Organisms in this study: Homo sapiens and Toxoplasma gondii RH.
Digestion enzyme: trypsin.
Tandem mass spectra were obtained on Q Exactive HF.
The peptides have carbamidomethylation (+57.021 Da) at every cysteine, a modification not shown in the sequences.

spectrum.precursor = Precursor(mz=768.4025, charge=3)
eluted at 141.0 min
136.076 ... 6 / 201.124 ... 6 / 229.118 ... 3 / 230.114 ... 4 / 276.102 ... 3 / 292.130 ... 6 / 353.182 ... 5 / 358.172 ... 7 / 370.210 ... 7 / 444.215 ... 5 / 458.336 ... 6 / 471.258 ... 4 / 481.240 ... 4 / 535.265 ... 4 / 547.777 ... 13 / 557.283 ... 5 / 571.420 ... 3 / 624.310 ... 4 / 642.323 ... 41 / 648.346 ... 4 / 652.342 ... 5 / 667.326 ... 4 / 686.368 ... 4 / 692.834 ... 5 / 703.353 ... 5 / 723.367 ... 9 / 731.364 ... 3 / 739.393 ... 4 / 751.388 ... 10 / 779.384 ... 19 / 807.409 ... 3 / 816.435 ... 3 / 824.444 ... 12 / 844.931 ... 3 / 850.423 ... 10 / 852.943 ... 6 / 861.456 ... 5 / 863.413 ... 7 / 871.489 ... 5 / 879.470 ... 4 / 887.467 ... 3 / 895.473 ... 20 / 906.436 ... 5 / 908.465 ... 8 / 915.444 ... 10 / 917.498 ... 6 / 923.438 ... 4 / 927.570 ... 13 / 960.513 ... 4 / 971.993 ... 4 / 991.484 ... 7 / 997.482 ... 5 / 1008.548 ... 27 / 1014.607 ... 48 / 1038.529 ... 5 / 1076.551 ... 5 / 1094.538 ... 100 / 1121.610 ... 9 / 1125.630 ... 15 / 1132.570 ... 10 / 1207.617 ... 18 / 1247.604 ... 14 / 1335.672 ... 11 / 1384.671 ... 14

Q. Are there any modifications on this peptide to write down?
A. Negative.

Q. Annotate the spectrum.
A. {"y_4": 444.215, "y_6 +PT": 642.323, "y_7 +H": 779.384, "y_8 +A": 850.423, "y_9 +F": 997.482, "y_10 +P": 1094.538, "y_10++": 547.777, "y_11 +L": 1207.617, "y_12 +Q": 1335.672, "y_15++ +QLQ": 852.943, "b_2 +TQ": 230.114, "b_3 +Q": 358.172, "b_4 +L": 471.258, "y_6-H2O": 624.310, "y_13-H2O++": 723.367, "y_16-NH3++": 908.465, "int. QQL": 370.210}

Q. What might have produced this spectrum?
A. TQQLQQLQQLPFAHPTPDGR (99%)

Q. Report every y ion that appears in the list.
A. y4, y6, y7, y8, y9, y10, y11, y12 and y15.

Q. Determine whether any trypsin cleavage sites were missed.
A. None.